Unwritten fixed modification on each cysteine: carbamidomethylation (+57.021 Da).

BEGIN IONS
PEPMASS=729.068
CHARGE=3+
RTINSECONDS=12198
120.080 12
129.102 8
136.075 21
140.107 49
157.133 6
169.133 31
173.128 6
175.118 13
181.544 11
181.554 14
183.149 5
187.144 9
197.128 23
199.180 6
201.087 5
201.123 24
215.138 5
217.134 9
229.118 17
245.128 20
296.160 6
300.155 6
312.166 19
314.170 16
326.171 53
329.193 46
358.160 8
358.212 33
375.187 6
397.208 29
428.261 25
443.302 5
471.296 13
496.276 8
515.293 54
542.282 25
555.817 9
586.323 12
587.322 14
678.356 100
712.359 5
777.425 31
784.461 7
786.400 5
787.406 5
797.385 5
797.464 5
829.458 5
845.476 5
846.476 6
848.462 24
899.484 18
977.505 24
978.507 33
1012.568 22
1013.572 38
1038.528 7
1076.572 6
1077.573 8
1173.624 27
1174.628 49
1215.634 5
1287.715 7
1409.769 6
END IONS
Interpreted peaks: y1 +R 175.118, y3 +PG 329.193, y4 +V 428.261, y5 +S 515.293, y6 +Y 678.356, y7 +V 777.425, y8 +A 848.462, y9 +E 977.505, y10 +V 1076.572, y11 +P 1173.624, b2 +DL 229.118, b3 +E 358.160, b4 +K(prop) 542.282, b6 +PF 786.400, b7 +L 899.484, b8 +L 1012.568, y3-NH3 312.166, a2 201.123, int. PV-CO 169.133, int. PV 197.128, int. EA 201.087, int. PF-CO 217.134, int. PF 245.128, int. EK(prop)-H2O 296.160, int. VEA 300.155, int. EK(prop) 314.170, int. PVE 326.171, int. PFL 358.212, int. PVEA 397.208, int. PFLL 471.296, int. PVEAV 496.276, Imm-F 120.080, Imm-Y 136.075
Call: DLEK(prop)PFLLPVEAVYSVPGR, very likely, 90%
PTMs: propionylation on K4
Theoretical neutral mass: 2184.1831 Da
Neutral mass: 2184.182 Da
Order not fixed by the main ion series: D1-L2, P5-F6, P17-G18

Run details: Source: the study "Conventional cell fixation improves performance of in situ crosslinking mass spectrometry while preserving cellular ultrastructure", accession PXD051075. Species listed for the study: Escherichia coli and Homo sapiens. Experimental condition: strain: A549; material: cells; treatment: no fixation; dose: 1 mM labeling reagent; time: 30 min labeling; medium: Ham's F-12K with 10% FBS. Enzymatic digestion was performed using trypsin. Recorded with HCD fragmentation (instrument: Orbitrap Eclipse).